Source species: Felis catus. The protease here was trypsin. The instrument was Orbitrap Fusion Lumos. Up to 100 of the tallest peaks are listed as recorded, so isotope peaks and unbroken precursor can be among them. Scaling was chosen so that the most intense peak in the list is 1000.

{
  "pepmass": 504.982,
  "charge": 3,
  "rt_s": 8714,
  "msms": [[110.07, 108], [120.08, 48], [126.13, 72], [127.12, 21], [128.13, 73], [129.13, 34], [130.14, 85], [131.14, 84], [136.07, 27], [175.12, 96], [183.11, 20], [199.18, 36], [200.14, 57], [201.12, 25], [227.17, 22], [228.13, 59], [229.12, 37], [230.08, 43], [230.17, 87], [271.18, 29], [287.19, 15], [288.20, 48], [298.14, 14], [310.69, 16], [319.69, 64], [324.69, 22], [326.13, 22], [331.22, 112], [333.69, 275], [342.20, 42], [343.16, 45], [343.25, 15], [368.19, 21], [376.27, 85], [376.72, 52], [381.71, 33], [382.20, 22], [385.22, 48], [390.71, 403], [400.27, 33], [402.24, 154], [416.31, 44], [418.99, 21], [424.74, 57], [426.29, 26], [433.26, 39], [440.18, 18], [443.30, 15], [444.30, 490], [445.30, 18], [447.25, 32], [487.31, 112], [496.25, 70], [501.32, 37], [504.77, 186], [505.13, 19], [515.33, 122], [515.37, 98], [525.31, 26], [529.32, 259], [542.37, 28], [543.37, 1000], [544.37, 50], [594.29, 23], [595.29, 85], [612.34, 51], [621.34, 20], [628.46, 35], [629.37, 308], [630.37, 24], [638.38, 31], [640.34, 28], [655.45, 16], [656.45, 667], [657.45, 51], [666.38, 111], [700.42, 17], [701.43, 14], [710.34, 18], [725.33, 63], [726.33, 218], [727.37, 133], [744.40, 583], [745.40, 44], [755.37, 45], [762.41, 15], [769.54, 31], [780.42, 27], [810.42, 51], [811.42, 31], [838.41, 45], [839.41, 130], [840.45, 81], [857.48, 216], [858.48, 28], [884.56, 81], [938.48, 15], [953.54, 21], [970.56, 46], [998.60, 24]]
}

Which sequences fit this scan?
(tmt)-TLVLLDNLNLR, 99%

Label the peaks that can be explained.
175.12: y(1) +R, 288.20: y(2) +L, 402.24: y(3) +N, 515.33: y(4) +L, 629.37: y(5) +N, 744.40: y(6) +D, 857.48: y(7) +L, 970.56: y(8) +L, 331.22: b(1) +(tmt)-T, 444.30: b(2) +L, 543.37: b(3) +V, 656.45: b(4) +L, 769.54: b(5) +L, 884.56: b(6) +D, 998.60: b(7) +N, 271.18: y(2)-NH3, 385.22: y(3)-NH3, 612.34: y(5)-NH3, 727.37: y(6)-NH3, 840.45: y(7)-NH3, 953.54: y(8)-NH3, 426.29: b(2)-H2O, 416.31: a(2), 515.37: a(3), 628.46: a(4), 199.18: internal LL-CO, 200.14: internal NL-CO, 201.12: internal LD-CO, 227.17: internal LL, 228.13: internal NL, 229.12: internal LD, 230.08: internal DN, 342.20: internal LLD, 343.16: internal LDN, 230.17: intact tag, 126.13: reporter ion, 127.12: reporter ion, 128.13: reporter ion, 129.13: reporter ion, 130.14: reporter ion, 131.14: reporter ion, 445.30: b(2) M+1, 544.37: b(3) M+1, 630.37: y(5) M+1, 657.45: b(4) M+1, 745.40: y(6) M+1, 858.48: y(7) M+1

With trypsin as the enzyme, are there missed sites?
None present.